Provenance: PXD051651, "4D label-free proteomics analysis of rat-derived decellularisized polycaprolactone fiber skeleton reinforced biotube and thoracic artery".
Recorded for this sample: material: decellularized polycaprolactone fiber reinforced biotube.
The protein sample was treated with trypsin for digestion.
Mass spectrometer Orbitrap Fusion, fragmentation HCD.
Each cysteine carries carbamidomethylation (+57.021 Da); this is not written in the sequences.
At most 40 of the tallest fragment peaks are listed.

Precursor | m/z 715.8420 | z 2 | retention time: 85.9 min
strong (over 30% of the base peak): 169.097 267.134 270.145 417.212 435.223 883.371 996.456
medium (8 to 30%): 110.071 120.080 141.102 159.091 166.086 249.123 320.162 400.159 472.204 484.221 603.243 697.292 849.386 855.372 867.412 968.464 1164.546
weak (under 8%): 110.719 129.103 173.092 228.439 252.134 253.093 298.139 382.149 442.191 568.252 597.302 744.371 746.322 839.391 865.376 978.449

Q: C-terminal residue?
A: That is phenylalanine (F).

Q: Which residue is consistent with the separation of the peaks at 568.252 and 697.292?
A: The gap comes to 129.040. The residue that fits is glutamate (E), residue mass 129.043.

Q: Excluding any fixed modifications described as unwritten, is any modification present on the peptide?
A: Nope.

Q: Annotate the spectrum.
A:
y(1) 166.09
y(2) 267.13
y(4) 435.22
b(2) 253.09
b(3) 400.16
b(5) 568.25
b(6) 697.29
b(7) 883.37
b(7) 2+ 442.19
b(8) 996.46
b(10) 1164.55
y(2)-H2O 249.12
y(3)-H2O 320.16
y(4)-H2O 417.21
b(3)-H2O 382.15
b(8)-H2O 978.45
a(7) 855.37
a(8) 968.46
internal PA-CO 141.10
internal PA 169.10
internal AT 173.09
internal PAT-H2O 252.13
internal PAT 270.15
internal PAE 298.14
internal PAEW 484.22
internal PAEWI 597.30
immonium H 110.07
immonium F 120.08
immonium W 159.09

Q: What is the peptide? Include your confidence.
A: HDFPAEWIPATF 0.99

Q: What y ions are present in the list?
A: y1, y2 and y4.

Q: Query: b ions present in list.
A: b2, b3, b5, b6, b7, b8 and b10.

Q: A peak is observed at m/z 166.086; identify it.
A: The identity of the m/z 166.086 peak is y(1): the last residue (F), charge 1+.